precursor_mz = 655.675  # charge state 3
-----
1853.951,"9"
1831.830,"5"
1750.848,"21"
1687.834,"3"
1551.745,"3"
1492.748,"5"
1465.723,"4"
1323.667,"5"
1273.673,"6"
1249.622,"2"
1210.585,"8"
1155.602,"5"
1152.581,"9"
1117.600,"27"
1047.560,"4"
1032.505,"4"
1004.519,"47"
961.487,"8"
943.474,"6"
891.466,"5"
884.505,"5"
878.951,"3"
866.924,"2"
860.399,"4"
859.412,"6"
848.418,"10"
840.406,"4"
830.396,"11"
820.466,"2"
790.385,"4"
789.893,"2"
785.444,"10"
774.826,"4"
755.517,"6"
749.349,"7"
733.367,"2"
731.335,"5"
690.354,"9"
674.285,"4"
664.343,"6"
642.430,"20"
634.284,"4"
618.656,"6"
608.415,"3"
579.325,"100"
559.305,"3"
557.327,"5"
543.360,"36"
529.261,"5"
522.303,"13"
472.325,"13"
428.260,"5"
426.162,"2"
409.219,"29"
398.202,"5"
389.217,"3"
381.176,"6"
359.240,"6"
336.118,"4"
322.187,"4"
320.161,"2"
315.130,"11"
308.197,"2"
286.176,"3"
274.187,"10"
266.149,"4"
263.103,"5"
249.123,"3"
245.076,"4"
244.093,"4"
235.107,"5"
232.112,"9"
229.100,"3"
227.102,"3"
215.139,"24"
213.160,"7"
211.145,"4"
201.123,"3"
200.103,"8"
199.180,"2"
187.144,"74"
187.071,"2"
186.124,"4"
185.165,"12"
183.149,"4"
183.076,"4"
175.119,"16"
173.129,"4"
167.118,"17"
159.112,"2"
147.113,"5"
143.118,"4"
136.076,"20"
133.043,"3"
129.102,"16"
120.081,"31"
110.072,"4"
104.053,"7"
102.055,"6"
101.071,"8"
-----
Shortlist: {"TIAQDYGVLKADE[-18.0106]GISFR": 0.30, "TIAQDYGVLKAD[-18.0106]EGISFR": 0.20}
Peak identities, assuming the first:
579.325 y5
187.144 a2
1004.519 y9
120.081 immonium F
409.219 y3
1117.600 y10
215.139 b2
136.076 immonium Y
175.119 y1
522.303 y4
185.165 int(VL-28)
315.130 int(AQD)
830.396 b8-18
848.418 b8
690.354 y6
200.103 int(AQ)
101.071 immonium Q
213.160 int(VL)
749.349 b7
731.335 b7-18
235.107 int(SF)
529.261 b5
173.129 int(IS-28)
322.187 y2
336.118 int(DYG)
244.093 int(QD)
286.176 b3
201.123 int(IS)
559.305 y10^2
187.071 int(AD)
320.161 int(YGV)

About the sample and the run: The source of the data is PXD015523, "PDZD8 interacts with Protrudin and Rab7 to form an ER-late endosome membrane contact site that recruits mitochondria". The biological material was derived from Homo sapiens. Recorded for this sample: strain: HCT116; material: cells; treatment: DSP crosslinking; extract: immunoprecipitation, on-bead tryptic digest. Digestion protease: trypsin. Spectrometer: Q Exactive Plus. These are deconvoluted peaks, so an ion of higher charge, the precursor included, can appear at its 1+ m/z.